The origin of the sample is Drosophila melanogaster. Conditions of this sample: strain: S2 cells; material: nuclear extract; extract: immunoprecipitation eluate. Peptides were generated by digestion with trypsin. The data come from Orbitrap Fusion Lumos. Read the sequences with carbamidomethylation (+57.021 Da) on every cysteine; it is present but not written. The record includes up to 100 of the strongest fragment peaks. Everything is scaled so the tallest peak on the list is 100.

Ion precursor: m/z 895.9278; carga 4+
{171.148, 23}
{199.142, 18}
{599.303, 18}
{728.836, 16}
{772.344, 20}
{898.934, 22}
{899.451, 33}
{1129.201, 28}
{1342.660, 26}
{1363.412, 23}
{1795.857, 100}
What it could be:
1) VVVSFNVNHTVDSEEEPEINPNADKPDLGEMR - low
Observed mass: 3579.682 Da
Assignments:
1795.857: y(16)
1342.660: y(12)
171.148: a(2)
599.303: y(16)^3+
199.142: b(2)
728.836: y(13)^2+